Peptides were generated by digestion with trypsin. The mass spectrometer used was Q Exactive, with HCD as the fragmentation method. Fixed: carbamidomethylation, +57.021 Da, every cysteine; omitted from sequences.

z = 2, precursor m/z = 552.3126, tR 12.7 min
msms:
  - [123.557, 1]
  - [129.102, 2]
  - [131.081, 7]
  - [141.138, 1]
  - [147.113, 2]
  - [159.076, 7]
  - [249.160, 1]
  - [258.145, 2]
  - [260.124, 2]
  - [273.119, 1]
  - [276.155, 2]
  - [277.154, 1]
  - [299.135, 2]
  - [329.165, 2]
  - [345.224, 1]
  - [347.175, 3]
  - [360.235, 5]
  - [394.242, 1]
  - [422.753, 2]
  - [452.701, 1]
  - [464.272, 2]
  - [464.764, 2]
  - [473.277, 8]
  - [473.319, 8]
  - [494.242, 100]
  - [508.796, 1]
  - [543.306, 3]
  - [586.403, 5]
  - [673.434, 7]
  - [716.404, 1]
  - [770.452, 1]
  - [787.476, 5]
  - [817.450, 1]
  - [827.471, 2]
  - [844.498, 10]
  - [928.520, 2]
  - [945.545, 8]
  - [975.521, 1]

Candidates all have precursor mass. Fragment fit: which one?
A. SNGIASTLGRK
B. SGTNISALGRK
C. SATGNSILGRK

C = SATGNSILGRK.

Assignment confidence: high
Interpreted peaks: 844.498 = y8, 945.545 = y9, 473.319 = y4, 473.277 = y9²⁺, 131.081 = a2, 159.076 = b2, 673.434 = y6, 360.235 = y3, 586.403 = y5, 787.476 = y7, 543.306 = prec-H2O²⁺, 129.102 = y1-H2O, 422.753 = y8²⁺, 464.272 = y9-H2O²⁺, 827.471 = y8-NH3, 260.124 = b3, 928.520 = y9-NH3, 464.764 = y9-NH3²⁺, 147.113 = y1, 299.135 = b4-H2O, 273.119 = internal-TGN, 508.796 = y10²⁺, 770.452 = y7-NH3, 394.242 = y7²⁺